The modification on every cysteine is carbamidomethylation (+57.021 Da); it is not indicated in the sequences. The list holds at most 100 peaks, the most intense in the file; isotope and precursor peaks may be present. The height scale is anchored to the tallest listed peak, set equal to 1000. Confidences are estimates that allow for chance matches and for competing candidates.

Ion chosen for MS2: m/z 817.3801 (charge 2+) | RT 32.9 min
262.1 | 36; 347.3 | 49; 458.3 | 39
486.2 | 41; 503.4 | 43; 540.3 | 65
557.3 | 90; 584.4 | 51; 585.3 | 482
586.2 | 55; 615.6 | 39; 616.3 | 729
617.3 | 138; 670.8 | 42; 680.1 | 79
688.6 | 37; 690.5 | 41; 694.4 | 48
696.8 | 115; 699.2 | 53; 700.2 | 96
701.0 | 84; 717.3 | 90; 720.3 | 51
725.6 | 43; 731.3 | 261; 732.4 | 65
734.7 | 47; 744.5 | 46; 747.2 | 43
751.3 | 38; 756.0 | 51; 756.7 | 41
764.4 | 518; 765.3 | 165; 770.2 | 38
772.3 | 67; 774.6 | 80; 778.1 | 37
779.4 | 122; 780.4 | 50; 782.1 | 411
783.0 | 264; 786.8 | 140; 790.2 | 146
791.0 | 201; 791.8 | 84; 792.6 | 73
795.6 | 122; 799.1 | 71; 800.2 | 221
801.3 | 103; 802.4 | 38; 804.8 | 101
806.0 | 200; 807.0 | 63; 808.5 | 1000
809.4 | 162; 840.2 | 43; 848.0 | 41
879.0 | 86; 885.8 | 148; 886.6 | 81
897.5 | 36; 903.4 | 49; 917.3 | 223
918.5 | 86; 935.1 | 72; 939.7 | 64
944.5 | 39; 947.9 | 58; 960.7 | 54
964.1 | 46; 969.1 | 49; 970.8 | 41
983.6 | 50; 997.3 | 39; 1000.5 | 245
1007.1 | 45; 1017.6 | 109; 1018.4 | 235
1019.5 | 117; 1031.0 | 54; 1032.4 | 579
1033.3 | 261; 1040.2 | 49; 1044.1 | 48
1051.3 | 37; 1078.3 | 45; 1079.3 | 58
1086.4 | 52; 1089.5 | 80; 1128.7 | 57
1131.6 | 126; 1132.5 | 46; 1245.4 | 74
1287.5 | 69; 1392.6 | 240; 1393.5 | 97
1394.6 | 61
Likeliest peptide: QIFNVDWDPGDAEK
Certainty: secure
Alternatives: none
Mods: none
Elemental formula: C73H104N18O25
Monoisotopic mass: 1632.7420 Da
Share of listed intensity explained: 48%
Backbone bonds with an ion: 7 of 13
Source protein: Glutamine--fructose-6-phosphate aminotransferase [isomerizing] (glmS, A0ABT5UNZ4)
Protein positions: 233-246
Order not shown by the fragments: Q1-I2, F3-N4, P9-D11, A12-K14
What each peak is:
347.3  y3+
486.2  b4-NH3+
503.4  b4+
557.3  y10-H2O++
584.4  b5-H2O+
585.3  b5-NH3+
586.2  b5-NH3+ M+1
616.3  y6+
617.3  y6+ M+1
696.8  y12++
700.2  b6-NH3+
717.3  b6+
731.3  y7+
732.4  y7+ M+1
808.5  p-H2O++
903.4  b7+
917.3  y8+
918.5  y8+ M+1
1000.5  b8-H2O+
1018.4  b8+
1019.5  b8+ M+1
1032.4  y9+
1033.3  y9+ M+1
1131.6  y10+
1132.5  y10+ M+1
1287.5  b11+
1392.6  y12+
1393.5  y12+ M+1

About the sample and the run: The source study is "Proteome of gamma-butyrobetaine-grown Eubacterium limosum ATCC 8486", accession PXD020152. The sample analysed here came from Eubacterium limosum. Enzyme: trypsin. Note that the instrument was Orbitrap Fusion. Fragment tolerance: 0.5 m/z.